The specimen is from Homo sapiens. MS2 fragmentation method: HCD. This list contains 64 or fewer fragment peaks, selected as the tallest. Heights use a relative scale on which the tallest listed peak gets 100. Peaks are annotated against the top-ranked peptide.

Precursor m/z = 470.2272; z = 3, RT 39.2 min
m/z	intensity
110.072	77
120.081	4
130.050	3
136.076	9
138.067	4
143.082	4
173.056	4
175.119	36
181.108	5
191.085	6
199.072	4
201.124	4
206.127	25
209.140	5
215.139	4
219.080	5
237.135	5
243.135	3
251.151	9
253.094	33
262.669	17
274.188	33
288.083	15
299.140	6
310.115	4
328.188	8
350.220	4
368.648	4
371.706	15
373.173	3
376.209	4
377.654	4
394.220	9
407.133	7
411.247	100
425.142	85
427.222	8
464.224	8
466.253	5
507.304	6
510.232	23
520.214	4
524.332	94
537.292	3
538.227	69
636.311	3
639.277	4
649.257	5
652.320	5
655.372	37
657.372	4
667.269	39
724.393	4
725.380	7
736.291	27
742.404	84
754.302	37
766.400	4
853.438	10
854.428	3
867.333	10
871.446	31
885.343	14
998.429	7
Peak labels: y1 +R = 175.119; y2 +V = 274.188; y3 +H = 411.247; y3^2 = 206.127; y4 +L = 524.332; y4^2 = 262.669; y5 +M = 655.372; y5^2 = 328.188; y6 +S = 742.404; y6^2 = 371.706; y7 +E = 871.446; y11^2 = 636.311; b2 +HD = 253.094; b3 +G = 310.115; b4 +D = 425.142; b5 +I = 538.227; b6 +E = 667.269; b7 +S = 754.302; b7^2 = 377.654; b8 +M = 885.343; b9 +L = 998.429; y3-NH3 = 394.220; y4-NH3 = 507.304; y6-H2O = 724.393; y6-NH3 = 725.380; y7-H2O = 853.438; y7-NH3 = 854.428; y7-H2O^2 = 427.222; b4-H2O = 407.133; b5-H2O = 520.214; b6-H2O = 649.257; b7-H2O = 736.291; b7-H2O^2 = 368.648; b8-H2O = 867.333; a5 = 510.232; a6 = 639.277; prec-H2O^3 = 464.224; internal-DG = 173.056; internal-SM-CO = 191.085; internal-HV-CO = 209.140; internal-IE-CO = 215.139; internal-SM = 219.080; internal-HV = 237.135; internal-IE = 243.135; internal-LH = 251.151; internal-DGD = 288.083; internal-LHV = 350.220; immonium H = 110.072
Best hit: HDGDIESMLHVR - high, 99%
Mods: none; Elemental formula: C58H93N19O20S; Theoretical neutral mass: 1407.6565 Da; Mass error: +2.3 ppm; Intensity explained: 94%; Bonds covered: 11 of 11; Source protein: Raftlin-2 (RFTN2, Q52LD8); Measured neutral mass: 1407.660 Da